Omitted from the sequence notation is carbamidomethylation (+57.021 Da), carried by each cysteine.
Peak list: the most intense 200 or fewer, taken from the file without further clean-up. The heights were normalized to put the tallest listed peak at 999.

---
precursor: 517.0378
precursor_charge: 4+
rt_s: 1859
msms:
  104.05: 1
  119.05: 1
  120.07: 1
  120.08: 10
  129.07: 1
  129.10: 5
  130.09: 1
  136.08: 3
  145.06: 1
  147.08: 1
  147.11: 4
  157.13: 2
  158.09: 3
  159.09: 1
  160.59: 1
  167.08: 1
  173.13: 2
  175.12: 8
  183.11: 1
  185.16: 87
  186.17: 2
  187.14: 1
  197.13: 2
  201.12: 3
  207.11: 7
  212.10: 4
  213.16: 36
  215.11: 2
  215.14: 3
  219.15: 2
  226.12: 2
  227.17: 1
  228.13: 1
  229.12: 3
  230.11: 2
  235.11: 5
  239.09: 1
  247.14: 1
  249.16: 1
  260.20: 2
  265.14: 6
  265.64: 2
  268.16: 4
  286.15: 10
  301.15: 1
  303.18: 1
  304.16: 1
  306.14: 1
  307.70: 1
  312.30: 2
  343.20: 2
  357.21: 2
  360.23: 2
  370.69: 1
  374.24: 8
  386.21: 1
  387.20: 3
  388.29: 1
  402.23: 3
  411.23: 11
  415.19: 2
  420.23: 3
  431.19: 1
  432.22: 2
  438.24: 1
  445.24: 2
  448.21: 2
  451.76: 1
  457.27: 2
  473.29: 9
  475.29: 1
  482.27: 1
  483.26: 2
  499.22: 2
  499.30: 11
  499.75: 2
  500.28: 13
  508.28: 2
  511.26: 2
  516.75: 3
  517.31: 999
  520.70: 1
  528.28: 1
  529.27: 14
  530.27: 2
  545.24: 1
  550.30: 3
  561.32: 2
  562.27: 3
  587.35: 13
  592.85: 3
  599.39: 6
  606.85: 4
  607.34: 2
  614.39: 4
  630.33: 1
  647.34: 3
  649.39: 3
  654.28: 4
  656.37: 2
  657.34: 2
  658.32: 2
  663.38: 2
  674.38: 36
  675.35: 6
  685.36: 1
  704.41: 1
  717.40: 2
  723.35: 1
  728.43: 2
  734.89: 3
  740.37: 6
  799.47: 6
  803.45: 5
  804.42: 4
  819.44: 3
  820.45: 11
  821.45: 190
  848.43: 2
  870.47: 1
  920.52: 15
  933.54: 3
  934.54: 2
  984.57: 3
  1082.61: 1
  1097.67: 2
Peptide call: LDSGKELKIDIIPNPQER (90%)
Formula: C90H153N25O30; Calculated monoisotopic mass: 2064.1215 Da; Mass error: +0.3 ppm; Matched intensity: 5%; Backbone bonds with an ion: 9 of 17; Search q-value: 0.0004; Observed mass: 2064.122 Da; Stretches of unproven order: L1-D2, S3-I9, P13-N14
Peaks accounted for: 175.12 is y1, 304.16 is y2, 432.22 is y3, 529.27 is y4, 265.14 is y4^2, 740.37 is y6, 370.69 is y6^2, 229.12 is b2, 984.57 is b9, 550.30 is b10^2, 606.85 is b11^2, 663.38 is b12^2, 158.09 is y1-17, 286.15 is y2-18, 415.19 is y3-17, 511.26 is y4-18, 723.35 is y6-17, 483.26 is b5-18, 201.12 is a2, 265.64 is y4^2 iso1, 530.27 is y4 iso1

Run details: Organism of origin: Homo sapiens. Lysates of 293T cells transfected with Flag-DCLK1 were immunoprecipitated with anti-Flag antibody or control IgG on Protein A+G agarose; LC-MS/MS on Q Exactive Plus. Proteins were cut into peptides with trypsin. The spectra come from Q Exactive Plus, and fragmentation was by HCD.